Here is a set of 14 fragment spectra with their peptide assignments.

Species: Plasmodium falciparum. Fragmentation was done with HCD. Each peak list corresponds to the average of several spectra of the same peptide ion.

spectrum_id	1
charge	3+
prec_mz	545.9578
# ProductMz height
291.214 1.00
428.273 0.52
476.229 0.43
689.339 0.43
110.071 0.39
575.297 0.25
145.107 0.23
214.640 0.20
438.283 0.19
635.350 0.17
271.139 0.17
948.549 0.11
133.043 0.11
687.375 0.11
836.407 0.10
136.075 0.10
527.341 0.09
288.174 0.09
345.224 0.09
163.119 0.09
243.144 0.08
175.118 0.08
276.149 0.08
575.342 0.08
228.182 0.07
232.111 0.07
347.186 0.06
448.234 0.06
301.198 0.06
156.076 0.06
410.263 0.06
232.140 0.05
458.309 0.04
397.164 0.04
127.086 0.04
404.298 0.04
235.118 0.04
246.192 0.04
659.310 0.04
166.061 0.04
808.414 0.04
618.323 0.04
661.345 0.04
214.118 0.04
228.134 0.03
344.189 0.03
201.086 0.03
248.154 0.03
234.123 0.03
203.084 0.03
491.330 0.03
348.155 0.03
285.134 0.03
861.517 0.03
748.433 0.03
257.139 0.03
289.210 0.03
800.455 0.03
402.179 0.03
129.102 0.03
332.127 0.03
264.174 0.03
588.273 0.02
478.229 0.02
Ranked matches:
1) [+144.1021]-MAEVNFLC[+57.0215]VHK[+144.1021]: 99%
Peak annotations:
- y1, 291.214
- y2, 428.273
- y2^2+, 214.640
- y3, 527.341
- y3^2+, 264.174
- y4, 687.375
- y4^2+, 344.189
- y5, 800.455
- b1, 276.149
- b2, 347.186
- b3, 476.229
- b4, 575.297
- b5, 689.339
- b6, 836.407
- y2-18, 410.263
- a1, 248.154
- a3, 448.234
- a5, 661.345
- a6, 808.414
- internal AE, 201.086
- internal VN, 214.118
- internal C[+57.0215]VH, 397.164
- immonium H, 110.071
- immonium C(cam), 133.043
- intact tag, 145.107

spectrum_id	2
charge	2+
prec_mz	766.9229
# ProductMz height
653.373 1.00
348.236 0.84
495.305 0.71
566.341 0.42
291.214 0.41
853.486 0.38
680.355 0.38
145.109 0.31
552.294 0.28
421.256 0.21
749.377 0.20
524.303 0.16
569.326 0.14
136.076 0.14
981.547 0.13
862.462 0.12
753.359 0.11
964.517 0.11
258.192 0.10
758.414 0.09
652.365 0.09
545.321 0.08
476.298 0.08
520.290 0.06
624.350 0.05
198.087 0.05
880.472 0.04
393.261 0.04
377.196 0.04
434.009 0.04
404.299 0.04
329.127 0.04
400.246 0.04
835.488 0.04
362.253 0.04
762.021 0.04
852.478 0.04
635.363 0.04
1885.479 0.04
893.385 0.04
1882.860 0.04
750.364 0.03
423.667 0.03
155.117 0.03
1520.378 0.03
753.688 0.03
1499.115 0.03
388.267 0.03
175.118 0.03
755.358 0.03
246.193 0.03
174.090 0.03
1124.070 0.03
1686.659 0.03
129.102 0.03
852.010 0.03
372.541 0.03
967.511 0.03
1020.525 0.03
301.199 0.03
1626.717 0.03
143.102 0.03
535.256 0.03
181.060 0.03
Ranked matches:
1) [+144.1021]-LYMQSISAFGK[+144.1021]: 99%
Peak annotations:
- y1, 291.214
- y2, 348.236
- y3, 495.305
- y4, 566.341
- y5, 653.373
- y7, 853.486
- y8, 981.547
- b1, 258.192
- b2, 421.256
- b3, 552.294
- b4, 680.355
- b6, 880.472
- b7, 967.511
- y5-18, 635.363
- y8-17, 964.517
- b5-18, 749.377
- b5-17, 750.364
- b6-18, 862.462
- b8-18, 1020.525
- a2, 393.261
- a3, 524.303
- a4, 652.365
- a6, 852.478
- parent-17^2+, 758.414
- immonium Y, 136.076
- intact tag, 145.109

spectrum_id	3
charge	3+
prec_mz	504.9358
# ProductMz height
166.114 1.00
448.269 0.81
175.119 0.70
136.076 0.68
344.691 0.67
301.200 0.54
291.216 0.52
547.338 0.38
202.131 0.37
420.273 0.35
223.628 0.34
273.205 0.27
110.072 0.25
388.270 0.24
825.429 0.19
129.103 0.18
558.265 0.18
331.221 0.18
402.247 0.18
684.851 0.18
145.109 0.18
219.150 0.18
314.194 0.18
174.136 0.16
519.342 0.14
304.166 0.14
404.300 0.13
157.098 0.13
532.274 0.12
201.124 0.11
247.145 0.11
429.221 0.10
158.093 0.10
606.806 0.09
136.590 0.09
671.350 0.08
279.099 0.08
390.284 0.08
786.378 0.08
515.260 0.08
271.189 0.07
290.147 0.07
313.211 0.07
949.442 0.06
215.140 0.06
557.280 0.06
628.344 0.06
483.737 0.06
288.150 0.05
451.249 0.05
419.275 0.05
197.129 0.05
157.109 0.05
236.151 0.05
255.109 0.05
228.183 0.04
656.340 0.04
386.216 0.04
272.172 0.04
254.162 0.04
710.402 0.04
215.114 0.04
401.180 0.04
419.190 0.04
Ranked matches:
1) [+144.1021]-GVFVYDIEDRR: 99%
Peak annotations:
- y1, 175.119
- y2, 331.221
- y2^2+, 166.114
- y3^2+, 223.628
- y4^2+, 288.150
- y5^2+, 344.691
- y7^2+, 483.737
- y9^2+, 606.806
- y10^2+, 656.340
- b1, 202.131
- b2, 301.200
- b3, 448.269
- b4, 547.338
- b5, 710.402
- b6, 825.429
- y1-18, 157.109
- y1-17, 158.093
- y2-18, 313.211
- y2-17, 314.194
- y3-17, 429.221
- y3-17^2+, 215.114
- y4-18, 557.280
- y4-17, 558.265
- y5-17, 671.350
- y6-17, 786.378
- y7-17, 949.442
- a1, 174.136
- a2, 273.205
- a3, 420.273
- a4, 519.342
- internal VF-28, 219.150
- internal VF, 247.145
- internal YD, 279.099
- internal EDR, 401.180
- immonium Y, 136.076
- intact tag, 145.109

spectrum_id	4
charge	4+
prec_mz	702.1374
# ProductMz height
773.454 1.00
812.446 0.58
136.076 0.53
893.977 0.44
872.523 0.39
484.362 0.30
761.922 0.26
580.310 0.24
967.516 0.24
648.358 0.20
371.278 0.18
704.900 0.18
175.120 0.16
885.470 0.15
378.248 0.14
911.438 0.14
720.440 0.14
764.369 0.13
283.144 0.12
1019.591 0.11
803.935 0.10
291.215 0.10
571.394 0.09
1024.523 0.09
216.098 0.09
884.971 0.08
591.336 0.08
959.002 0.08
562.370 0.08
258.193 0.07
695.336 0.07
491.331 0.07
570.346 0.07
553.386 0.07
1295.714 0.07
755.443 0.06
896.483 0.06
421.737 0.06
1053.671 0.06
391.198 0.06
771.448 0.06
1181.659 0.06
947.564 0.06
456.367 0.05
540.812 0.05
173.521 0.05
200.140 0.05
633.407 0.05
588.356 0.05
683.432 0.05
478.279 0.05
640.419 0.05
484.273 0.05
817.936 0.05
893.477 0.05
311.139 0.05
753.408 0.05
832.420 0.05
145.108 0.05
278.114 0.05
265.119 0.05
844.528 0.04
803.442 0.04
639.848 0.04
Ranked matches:
1) [+144.1021]-LLLSSDVFYTNLNTLK[+144.1021]DYLER: 99%
Peak annotations:
- y1, 175.120
- y4, 580.310
- y5, 695.336
- y6^2+, 484.273
- y7^2+, 540.812
- y8, 1181.659
- y8^2+, 591.336
- y9, 1295.714
- y9^2+, 648.358
- y10^2+, 704.900
- y11^2+, 761.922
- y12^2+, 812.446
- y13^2+, 893.977
- b1, 258.193
- b2, 371.278
- b3, 484.362
- b4, 571.394
- b6, 773.454
- b7, 872.523
- b8, 1019.591
- y9-17^2+, 639.848
- y11-17^2+, 753.408
- y12-18^2+, 803.442
- y12-17^2+, 803.935
- y13-18^2+, 884.971
- y13-17^2+, 885.470
- y14-17^2+, 959.002
- b4-18, 553.386
- b5-18, 640.419
- b6-18, 755.443
- a3, 456.367
- a7, 844.528
- internal TN, 216.098
- internal YT, 265.119
- internal FY-28, 283.144
- internal FY, 311.139
- immonium Y, 136.076
- intact tag, 145.108

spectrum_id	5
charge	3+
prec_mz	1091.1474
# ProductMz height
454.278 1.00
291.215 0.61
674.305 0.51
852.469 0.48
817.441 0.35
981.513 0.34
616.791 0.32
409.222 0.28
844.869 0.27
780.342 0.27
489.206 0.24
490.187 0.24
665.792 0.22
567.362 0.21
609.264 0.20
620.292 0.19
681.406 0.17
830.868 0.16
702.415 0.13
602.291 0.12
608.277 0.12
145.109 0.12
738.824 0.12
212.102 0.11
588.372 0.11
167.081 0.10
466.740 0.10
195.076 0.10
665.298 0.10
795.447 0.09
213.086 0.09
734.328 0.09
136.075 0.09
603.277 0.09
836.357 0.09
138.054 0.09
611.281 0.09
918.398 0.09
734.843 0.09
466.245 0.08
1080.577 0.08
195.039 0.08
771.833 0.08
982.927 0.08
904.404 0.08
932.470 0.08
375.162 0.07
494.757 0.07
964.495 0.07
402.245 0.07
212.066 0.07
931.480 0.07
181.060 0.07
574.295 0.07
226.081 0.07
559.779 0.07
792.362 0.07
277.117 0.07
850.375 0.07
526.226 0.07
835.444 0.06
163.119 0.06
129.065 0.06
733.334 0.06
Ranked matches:
1) [+144.1021]-K[+144.1021]GNNDNGEDDET[+79.9663]EFEEVEGNNIYK[+144.1021]: 99%
Peak annotations:
- y1, 291.215
- y2, 454.278
- y3, 567.362
- y4, 681.406
- y5, 795.447
- y6, 852.469
- y7, 981.513
- y8, 1080.577
- b3, 588.372
- b4, 702.415
- b5, 817.441
- b5^2+, 409.222
- b6, 931.480
- b6^2+, 466.245
- b7^2+, 494.757
- b9^2+, 616.791
- b10^2+, 674.305
- b11^2+, 738.824
- y6-17, 835.444
- y7-17, 964.495
- b9-17^2+, 608.277
- b10-18^2+, 665.298
- b10-17^2+, 665.792
- b12-98^2+, 780.342
- b13-98^2+, 844.869
- b14-98^2+, 918.398
- b15-98^2+, 982.927
- internal EF, 277.117
- immonium Y, 136.075
- intact tag, 145.109
- b6^2+ isotope, 466.740
- b6 isotope, 932.470

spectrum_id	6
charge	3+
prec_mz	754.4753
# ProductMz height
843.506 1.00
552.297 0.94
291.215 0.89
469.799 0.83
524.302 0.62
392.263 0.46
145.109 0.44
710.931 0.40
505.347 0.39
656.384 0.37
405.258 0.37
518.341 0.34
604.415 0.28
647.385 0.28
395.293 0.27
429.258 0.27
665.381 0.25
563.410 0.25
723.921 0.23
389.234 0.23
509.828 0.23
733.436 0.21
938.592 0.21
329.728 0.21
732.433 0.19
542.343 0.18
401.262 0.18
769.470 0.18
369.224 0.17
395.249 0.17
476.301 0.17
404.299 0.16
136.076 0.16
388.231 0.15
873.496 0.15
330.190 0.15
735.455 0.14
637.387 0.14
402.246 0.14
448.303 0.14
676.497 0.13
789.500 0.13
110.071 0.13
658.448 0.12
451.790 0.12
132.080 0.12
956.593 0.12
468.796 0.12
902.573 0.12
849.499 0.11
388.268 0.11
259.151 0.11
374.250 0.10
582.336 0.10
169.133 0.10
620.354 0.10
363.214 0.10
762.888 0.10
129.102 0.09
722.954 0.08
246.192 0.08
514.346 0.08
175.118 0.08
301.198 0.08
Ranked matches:
1) [+144.1021]-K[+144.1021]IQMLLLDNDILK[+144.1021]K[+144.1021]: 99%
Peak annotations:
- y1, 291.215
- y2, 563.410
- y3, 676.497
- y4^2+, 395.293
- y6^2+, 509.828
- b3, 658.448
- b3^2+, 329.728
- b4^2+, 395.249
- b5, 902.573
- b5^2+, 451.790
- intact tag, 145.109

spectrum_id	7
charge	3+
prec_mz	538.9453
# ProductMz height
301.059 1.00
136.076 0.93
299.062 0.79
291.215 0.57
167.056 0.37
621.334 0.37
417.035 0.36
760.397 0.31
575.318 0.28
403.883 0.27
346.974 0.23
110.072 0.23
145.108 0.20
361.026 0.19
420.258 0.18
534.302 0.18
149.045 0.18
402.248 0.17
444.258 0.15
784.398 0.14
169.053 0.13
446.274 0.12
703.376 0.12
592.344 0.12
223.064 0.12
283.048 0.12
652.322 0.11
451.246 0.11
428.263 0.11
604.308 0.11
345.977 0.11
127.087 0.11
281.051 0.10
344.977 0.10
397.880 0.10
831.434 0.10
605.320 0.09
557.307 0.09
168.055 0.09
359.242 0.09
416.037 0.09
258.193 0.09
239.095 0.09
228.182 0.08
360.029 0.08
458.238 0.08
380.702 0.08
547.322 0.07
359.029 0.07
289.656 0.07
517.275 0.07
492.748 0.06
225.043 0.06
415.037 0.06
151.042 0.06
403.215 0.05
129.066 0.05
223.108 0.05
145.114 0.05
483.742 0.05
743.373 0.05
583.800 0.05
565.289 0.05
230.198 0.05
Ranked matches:
1) [+144.1021]-ITSEQGAYSNEK[+144.1021]: 99%
Peak annotations:
- y1, 291.215
- y2, 420.258
- y3, 534.302
- y4, 621.334
- y5, 784.398
- b1, 258.193
- b2, 359.242
- b3, 446.274
- b4, 575.318
- b5, 703.376
- b6, 760.397
- b7, 831.434
- y2-18, 402.248
- y3-17, 517.275
- y4-17, 604.308
- b3-18, 428.263
- b4-18, 557.307
- b6-17, 743.373
- a1, 230.198
- a4, 547.322
- immonium Y, 136.076
- intact tag, 145.108

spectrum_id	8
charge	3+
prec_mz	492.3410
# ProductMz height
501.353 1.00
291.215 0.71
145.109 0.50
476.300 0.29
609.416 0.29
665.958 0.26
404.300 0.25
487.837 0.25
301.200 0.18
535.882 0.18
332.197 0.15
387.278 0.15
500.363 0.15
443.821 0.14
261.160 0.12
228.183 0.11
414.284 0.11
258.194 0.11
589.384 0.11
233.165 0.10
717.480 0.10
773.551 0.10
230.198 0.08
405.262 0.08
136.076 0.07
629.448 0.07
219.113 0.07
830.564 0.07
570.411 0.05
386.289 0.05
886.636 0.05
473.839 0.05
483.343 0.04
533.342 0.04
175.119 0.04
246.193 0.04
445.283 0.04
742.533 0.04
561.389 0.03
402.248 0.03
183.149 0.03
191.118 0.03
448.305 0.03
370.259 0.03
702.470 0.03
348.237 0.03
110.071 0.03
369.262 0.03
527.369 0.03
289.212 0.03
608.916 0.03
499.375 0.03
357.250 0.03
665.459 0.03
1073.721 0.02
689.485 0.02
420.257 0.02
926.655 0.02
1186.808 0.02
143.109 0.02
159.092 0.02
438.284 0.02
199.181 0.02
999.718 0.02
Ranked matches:
1) [+144.1021]-LFAILK[+144.1021]PLK[+144.1021]: 99%
Peak annotations:
- y1, 291.215
- y2, 404.300
- y3, 501.353
- y4, 773.551
- y4^2+, 387.278
- y5, 886.636
- y5^2+, 443.821
- y6, 999.718
- y6^2+, 500.363
- y7^2+, 535.882
- y8^2+, 609.416
- b1, 258.194
- b2, 405.262
- b3, 476.300
- b4, 589.384
- b5, 702.470
- b6^2+, 487.837
- y2-18, 386.289
- y3-18, 483.343
- a1, 230.198
- a3, 448.305
- a4, 561.389
- internal FA-28, 191.118
- internal FA, 219.113
- internal FAI, 332.197
- internal K[+144.1021]P, 370.259
- internal FAIL, 445.283
- internal ILK[+144.1021], 499.375
- internal AILK[+144.1021], 570.411
- intact tag, 145.109

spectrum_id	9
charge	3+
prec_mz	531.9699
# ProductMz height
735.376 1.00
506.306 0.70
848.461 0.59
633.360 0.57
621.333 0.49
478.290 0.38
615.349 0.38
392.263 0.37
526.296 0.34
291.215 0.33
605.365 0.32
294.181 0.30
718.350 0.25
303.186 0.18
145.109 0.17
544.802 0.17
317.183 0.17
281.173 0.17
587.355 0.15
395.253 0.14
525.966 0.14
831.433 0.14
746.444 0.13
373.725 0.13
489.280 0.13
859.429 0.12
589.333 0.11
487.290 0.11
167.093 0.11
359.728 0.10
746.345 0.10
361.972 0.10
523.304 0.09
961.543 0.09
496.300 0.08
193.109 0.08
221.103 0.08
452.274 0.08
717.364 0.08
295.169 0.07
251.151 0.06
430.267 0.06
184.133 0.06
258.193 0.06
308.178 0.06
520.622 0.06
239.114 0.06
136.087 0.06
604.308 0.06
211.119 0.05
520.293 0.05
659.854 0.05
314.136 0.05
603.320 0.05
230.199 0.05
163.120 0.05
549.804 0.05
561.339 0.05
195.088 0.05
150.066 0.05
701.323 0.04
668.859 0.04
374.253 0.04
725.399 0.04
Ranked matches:
1) [+144.1021]-IHTHIINDNTK[+144.1021]: 99%
Peak annotations:
- y1, 291.215
- y2, 392.263
- y3, 506.306
- y4, 621.333
- y5, 735.376
- y6, 848.461
- y7, 961.543
- y8^2+, 549.804
- y10^2+, 668.859
- b1, 258.193
- b2, 395.253
- b3, 496.300
- b4, 633.360
- b4^2+, 317.183
- b5, 746.444
- b5^2+, 373.725
- b6^2+, 430.267
- b7^2+, 487.290
- b8^2+, 544.802
- y2-18, 374.253
- y3-17, 489.280
- y4-18, 603.320
- y4-17, 604.308
- y5-18, 717.364
- y5-17, 718.350
- y6-17, 831.433
- y10-18^2+, 659.854
- b3-18, 478.290
- b4-18, 615.349
- b4-18^2+, 308.178
- a1, 230.199
- a4, 605.365
- parent-18^3+, 525.966
- parent-17^3+, 526.296
- internal HT-28, 211.119
- internal HT-18, 221.103
- internal HT, 239.114
- internal HI, 251.151
- intact tag, 145.109

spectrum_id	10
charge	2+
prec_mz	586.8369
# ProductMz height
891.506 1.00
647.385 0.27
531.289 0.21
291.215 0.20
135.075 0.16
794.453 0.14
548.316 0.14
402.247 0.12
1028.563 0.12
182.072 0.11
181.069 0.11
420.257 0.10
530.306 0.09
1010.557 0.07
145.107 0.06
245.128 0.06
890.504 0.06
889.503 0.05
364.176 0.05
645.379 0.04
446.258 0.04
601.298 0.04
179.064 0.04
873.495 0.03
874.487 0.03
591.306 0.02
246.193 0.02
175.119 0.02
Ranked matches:
1) [+144.1021]-HPFVQEK[+144.1021]: 99%
Peak annotations:
- y1, 291.215
- y2, 420.257
- y3, 548.316
- y4, 647.385
- y5, 794.453
- y6, 891.506
- y6^2+, 446.258
- y2-18, 402.247
- y3-18, 530.306
- y3-17, 531.289
- y6-18, 873.495
- y6-17, 874.487
- internal PF, 245.128
- internal PFVQE, 601.298
- intact tag, 145.107

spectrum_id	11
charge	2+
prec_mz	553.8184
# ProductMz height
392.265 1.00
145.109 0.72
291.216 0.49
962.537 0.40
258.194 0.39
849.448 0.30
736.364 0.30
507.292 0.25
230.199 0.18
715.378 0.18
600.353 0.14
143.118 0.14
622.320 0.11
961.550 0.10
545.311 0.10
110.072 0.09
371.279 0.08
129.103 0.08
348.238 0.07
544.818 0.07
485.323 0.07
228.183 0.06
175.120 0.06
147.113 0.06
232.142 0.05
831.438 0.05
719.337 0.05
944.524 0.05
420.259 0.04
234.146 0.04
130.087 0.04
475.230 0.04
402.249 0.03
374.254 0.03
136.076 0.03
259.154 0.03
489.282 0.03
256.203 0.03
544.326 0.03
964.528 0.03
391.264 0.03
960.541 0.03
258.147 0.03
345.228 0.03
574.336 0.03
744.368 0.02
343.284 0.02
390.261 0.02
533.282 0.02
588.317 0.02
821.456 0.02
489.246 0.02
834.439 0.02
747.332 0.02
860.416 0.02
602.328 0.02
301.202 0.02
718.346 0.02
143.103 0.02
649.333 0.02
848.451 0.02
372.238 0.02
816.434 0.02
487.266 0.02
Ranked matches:
1) [+144.1021]-LINDDTK[+144.1021]: 95%
Peak annotations:
- y1, 291.216
- y2, 392.265
- y3, 507.292
- y4, 622.320
- y5, 736.364
- y6, 849.448
- b1, 258.194
- b2, 371.279
- b3, 485.323
- b4, 600.353
- b5, 715.378
- b6, 816.434
- y2-18, 374.254
- y3-18, 489.282
- y5-18, 718.346
- y5-17, 719.337
- y6-18, 831.438
- a1, 230.199
- a2, 343.284
- parent-18^2+, 544.818
- parent-17^2+, 545.311
- intact tag, 145.109

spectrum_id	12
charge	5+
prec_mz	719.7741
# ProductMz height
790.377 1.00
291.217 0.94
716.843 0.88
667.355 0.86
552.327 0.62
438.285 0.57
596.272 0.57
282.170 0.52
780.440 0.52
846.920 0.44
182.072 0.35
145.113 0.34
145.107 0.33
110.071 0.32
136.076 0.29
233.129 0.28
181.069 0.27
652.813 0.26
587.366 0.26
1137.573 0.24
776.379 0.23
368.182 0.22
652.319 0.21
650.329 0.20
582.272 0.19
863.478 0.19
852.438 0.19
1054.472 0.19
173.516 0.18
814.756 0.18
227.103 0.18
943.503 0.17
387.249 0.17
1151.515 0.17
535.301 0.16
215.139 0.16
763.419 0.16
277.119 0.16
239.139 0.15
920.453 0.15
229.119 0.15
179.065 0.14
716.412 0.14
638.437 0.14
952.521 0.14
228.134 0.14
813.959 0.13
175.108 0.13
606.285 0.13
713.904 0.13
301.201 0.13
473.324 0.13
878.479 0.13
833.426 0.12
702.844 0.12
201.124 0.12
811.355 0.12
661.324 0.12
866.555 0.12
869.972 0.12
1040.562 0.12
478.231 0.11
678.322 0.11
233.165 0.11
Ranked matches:
1) [+144.1021]-HPSADLC[+57.0215]EHLQFLFESLK[+144.1021]NPYLDNFK[+144.1021]: 99%
Peak annotations:
- y1, 291.217
- y2, 438.285
- y3, 552.327
- y4, 667.355
- y5, 780.440
- y6, 943.503
- y7, 1040.562
- y9^2+, 713.904
- y11^2+, 813.959
- y12^2+, 878.479
- b1, 282.170
- b5, 652.319
- b8, 1054.472
- b9^2+, 596.272
- b10^2+, 652.813
- b11^2+, 716.843
- b11^3+, 478.231
- b12^2+, 790.377
- b13^2+, 846.920
- b14^2+, 920.453
- b19^3+, 852.438
- y3-17, 535.301
- y4-17, 650.329
- y5-17, 763.419
- y8-17, 1137.573
- y12-17^2+, 869.972
- internal SL, 201.124
- internal DL, 229.119
- internal FE, 277.119
- internal K[+144.1021]N, 387.249
- internal SLK[+144.1021], 473.324
- internal SLK[+144.1021]N, 587.366
- immonium H, 110.071
- immonium Y, 136.076
- intact tag, 145.107

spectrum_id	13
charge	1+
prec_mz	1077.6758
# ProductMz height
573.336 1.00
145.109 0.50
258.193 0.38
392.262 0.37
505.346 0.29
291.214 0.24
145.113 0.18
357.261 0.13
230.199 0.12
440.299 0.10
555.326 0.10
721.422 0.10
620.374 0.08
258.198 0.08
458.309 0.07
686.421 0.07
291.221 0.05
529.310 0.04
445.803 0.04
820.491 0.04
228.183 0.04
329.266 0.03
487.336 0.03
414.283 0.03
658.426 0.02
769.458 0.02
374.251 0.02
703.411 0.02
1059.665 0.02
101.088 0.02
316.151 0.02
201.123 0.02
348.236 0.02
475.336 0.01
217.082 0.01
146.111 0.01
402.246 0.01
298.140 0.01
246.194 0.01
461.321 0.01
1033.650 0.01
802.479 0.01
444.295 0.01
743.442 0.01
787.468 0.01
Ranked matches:
1) [+144.1021]-LVTDLTK[+144.1021]: 99%
Peak annotations:
- y1, 291.214
- y2, 392.262
- y3, 505.346
- y4, 620.374
- y5, 721.422
- y6, 820.491
- b1, 258.193
- b2, 357.261
- b3, 458.309
- b4, 573.336
- b5, 686.421
- b6, 787.468
- y2-18, 374.251
- y3-18, 487.336
- y5-18, 703.411
- y6-18, 802.479
- b4-18, 555.326
- b6-18, 769.458
- a1, 230.199
- a2, 329.266
- a5, 658.426
- parent-18, 1059.665
- internal VT, 201.123
- internal TD, 217.082
- internal VTD-18, 298.140
- internal VTD, 316.151
- intact tag, 145.109
- intact tag isotope, 146.111

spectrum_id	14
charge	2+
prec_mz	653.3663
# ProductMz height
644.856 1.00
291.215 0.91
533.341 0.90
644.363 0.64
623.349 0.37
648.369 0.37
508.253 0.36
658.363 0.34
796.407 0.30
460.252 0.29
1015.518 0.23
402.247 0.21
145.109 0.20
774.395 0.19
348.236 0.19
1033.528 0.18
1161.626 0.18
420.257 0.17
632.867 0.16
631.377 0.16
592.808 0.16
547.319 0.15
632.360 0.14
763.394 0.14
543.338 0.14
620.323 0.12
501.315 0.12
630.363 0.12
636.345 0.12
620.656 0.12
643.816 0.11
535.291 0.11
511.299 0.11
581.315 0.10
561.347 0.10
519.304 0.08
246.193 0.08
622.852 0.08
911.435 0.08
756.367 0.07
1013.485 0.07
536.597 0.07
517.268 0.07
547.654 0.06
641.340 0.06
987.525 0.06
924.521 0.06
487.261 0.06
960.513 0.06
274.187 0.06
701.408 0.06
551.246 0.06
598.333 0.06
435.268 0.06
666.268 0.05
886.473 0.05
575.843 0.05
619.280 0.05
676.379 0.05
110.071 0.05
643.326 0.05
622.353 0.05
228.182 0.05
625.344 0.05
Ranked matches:
1) [+144.1021]-LERDDLEK[+144.1021]: 99%
Peak annotations:
- y1, 291.215
- y2, 420.257
- y3, 533.341
- y4, 648.369
- y5, 763.394
- y6^2+, 460.252
- b3, 543.338
- b4, 658.363
- b6, 886.473
- b7, 1015.518
- y1-17, 274.187
- y2-18, 402.247
- y4-18, 630.363
- b4-17, 641.340
- b5-17, 756.367
- a7, 987.525
- parent-18^2+, 644.363
- parent-17^2+, 644.856
- intact tag, 145.109